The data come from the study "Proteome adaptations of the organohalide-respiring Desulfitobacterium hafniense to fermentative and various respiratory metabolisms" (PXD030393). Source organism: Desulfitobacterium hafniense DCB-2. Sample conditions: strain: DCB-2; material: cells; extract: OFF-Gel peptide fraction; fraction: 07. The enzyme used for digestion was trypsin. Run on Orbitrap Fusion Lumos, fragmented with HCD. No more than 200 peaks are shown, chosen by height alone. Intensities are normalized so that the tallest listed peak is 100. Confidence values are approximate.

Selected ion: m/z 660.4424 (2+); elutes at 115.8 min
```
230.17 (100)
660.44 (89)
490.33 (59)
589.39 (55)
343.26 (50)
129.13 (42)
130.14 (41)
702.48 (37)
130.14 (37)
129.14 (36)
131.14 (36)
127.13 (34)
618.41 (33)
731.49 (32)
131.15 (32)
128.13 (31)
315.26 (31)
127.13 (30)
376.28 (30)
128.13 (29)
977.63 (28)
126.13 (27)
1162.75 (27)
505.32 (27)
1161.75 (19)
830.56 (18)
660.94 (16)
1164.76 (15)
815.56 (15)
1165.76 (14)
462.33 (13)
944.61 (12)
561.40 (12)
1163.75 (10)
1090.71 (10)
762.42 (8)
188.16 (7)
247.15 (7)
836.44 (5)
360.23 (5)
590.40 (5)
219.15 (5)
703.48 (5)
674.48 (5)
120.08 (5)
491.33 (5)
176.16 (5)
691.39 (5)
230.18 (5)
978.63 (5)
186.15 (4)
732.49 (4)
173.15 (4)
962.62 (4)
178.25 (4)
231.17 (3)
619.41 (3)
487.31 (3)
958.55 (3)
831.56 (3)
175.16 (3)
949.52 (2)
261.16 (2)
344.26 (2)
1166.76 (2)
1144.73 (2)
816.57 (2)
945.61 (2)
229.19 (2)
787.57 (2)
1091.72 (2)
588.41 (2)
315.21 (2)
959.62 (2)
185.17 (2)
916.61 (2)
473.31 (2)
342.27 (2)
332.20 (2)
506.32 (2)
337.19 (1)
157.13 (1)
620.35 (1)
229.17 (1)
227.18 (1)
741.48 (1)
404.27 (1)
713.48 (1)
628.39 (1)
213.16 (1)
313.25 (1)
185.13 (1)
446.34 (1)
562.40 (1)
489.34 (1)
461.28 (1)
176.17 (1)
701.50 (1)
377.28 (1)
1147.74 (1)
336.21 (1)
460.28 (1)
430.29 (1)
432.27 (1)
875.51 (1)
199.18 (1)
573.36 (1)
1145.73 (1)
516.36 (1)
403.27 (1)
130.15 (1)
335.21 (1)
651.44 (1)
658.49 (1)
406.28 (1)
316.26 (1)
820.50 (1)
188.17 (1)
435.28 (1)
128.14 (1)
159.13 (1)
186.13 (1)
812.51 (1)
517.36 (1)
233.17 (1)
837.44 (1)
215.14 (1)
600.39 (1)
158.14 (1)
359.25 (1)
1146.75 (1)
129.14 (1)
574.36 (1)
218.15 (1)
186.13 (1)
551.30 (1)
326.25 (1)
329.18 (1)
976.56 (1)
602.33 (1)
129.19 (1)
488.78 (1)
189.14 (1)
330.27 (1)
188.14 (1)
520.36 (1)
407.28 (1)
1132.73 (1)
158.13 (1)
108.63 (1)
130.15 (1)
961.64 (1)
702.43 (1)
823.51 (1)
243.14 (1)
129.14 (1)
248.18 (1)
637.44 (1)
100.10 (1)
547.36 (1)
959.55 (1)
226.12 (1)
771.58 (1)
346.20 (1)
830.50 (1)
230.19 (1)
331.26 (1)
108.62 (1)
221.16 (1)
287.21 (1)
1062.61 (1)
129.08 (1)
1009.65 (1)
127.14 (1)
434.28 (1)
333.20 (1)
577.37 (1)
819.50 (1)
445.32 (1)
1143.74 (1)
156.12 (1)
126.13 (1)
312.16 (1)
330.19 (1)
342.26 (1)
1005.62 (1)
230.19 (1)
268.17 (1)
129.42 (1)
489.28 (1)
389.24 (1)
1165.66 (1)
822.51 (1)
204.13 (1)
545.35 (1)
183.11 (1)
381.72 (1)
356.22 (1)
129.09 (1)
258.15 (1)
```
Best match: [TMT6plex]-LFVILEK[TMT6plex]
Probability correct: 0.99
Modified residues: a TMT 6/10/11-plex tag on the N-terminus and a TMT 6/10/11-plex tag on K7 | Molecular formula: C59[13C]8H112N10[15N]2O14 | Precursor error: +5.5 ppm | Share of listed intensity explained: 82% | Backbone bonds with an ion: 6 of 6 | Species: Desulfitobacterium hafniense
Matched peaks: whole tag 230.17; precursor(2+) 660.44; b2 490.33; b3 589.39; b1 343.26; reporter 129.13; reporter 130.14; b4 702.48; reporter 130.14; reporter 129.14; reporter 131.14; reporter 127.13; y3 618.41; y4 731.49; reporter 131.15; reporter 128.13; a1 315.26; reporter 127.13; y1 376.28; reporter 128.13; y6 977.63; reporter 126.13; y2 505.32; y5 830.56; precursor(2+) M+1 660.94; b5 815.56; a2 462.33; b6 944.61; a3 561.40; int. FV 247.15; int. FVI 360.23; b3 M+1 590.40; int. FV-28 219.15; b4 M+1 703.48; a4 674.48; F immonium 120.08; b2 M+1 491.33; y6 M+1 978.63; y4 M+1 732.49; y3 M+1 619.41; y2-18 487.31; y5 M+1 831.56; b1 M+1 344.26; b5 M+1 816.57; b6 M+1 945.61; a5 787.57; y6-18 959.62; int. VI-28 185.17; a6 916.61; int. FVIL 473.31; y2 M+1 506.32; int. IL 227.18; y4-18 713.48; int. VI 213.16; a3 M+1 562.40; y1 M+1 377.28; int. IL-28 199.18; reporter 130.15; precursor-18(2+) 651.44; a1 M+1 316.26; reporter 128.14; int. LE-28 215.14; y3-18 600.39; y1-17 359.25; reporter 129.14; int. VIL 326.25; reporter 130.15; int. LE 243.14; reporter 129.14; reporter 127.14; reporter 126.13; int. ILE 356.22